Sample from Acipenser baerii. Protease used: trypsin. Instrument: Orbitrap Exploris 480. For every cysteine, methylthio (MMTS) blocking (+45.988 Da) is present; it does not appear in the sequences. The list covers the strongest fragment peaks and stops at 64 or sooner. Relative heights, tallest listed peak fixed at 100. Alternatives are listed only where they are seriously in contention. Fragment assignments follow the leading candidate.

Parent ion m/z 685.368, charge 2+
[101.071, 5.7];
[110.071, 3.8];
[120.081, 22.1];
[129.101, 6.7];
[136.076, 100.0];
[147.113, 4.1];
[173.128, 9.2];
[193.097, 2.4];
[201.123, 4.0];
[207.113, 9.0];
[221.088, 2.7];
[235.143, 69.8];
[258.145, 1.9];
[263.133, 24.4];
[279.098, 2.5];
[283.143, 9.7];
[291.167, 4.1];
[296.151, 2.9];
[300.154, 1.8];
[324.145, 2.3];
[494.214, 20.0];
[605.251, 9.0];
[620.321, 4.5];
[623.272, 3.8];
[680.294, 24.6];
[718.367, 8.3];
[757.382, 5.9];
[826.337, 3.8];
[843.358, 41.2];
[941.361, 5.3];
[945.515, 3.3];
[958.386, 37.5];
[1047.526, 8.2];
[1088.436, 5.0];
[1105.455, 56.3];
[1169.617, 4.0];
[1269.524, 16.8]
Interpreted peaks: immonium H = 110.07, y1-H2O = 129.10, y1 = 147.11, a2 = 173.13, b2 = 201.12, b3 = 258.15, y3 = 291.17, y6 = 620.32, y7 = 757.38, y11 = 1169.62
Matches:
- SLGELIHTLN[Deamidated]SGK (prob. 65%)
Precursor neutral mass: 1368.721 Da